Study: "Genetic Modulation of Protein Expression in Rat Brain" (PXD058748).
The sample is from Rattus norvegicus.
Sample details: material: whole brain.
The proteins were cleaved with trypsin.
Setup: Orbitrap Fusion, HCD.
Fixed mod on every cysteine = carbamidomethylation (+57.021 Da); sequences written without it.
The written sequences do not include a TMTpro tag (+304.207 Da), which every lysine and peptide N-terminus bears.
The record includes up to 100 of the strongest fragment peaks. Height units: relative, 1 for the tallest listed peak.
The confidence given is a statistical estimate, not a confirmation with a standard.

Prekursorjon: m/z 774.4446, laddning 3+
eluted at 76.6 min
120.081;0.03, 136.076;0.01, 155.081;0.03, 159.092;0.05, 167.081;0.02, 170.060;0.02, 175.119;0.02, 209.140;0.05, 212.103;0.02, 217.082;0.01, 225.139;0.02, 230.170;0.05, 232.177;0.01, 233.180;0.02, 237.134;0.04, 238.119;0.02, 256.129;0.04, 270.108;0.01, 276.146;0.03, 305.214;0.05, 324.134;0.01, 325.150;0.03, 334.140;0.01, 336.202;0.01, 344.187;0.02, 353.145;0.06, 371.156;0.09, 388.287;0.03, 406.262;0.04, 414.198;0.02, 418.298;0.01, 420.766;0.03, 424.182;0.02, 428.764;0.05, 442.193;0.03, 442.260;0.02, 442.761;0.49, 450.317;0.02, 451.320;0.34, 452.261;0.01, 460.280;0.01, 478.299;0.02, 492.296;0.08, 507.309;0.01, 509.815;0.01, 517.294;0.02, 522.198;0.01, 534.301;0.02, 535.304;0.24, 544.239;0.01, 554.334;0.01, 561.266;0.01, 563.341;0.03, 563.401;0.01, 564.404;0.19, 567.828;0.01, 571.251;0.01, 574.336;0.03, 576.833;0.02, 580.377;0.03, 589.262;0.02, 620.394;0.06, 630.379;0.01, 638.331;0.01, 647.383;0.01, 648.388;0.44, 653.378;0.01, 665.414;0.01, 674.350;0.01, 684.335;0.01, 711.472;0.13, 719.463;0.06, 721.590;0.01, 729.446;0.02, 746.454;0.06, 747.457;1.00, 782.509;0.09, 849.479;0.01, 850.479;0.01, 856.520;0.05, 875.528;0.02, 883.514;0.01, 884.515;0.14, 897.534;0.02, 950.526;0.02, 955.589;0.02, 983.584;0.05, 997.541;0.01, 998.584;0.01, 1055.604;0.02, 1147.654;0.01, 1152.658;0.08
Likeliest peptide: TEIVHVWPGTDAFLK
Chance of being right: 0.99
PTMs: only the fixed ones; Cleavages seen: 14 of 14; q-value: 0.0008; Source protein: Zinc finger FYVE domain-containing protein 1 (Zfyve1, D4A3T4); Residues: 537-551; Stretches of unproven order: none
Matched peaks: imm F (120.081) | internal PG (155.081) | imm W (159.092) | internal VH-CO (209.140) | internal TD (217.082) | internal VH (237.134) | internal PGT-H2O (238.119) | internal PGT (256.129) | whole tag (305.214) | internal DAF (334.140) | internal VHV (336.202) | internal PGTD (371.156) | b1 (406.262) | internal PGTDA (442.193) | b5++ (442.761) | y1 (451.320) | b6++ (492.296) | a2 (507.309) | b2-H2O (517.294) | b2 (535.304) | y2 (564.404) | y8-H2O++ (567.828) | y8++ (576.833) | internal PGTDAF (589.262) | a3 (620.394) | b3-H2O (630.379) | b3 (648.388) | y3 (711.472) | a4 (719.463) | b4-H2O (729.446) | b4 (747.457) | y4 (782.509) | a5 (856.520) | b5 (884.515) | y5 (897.534) | a6 (955.589) | b6 (983.584) | y6 (998.584) | y7 (1055.604) | y8 (1152.658)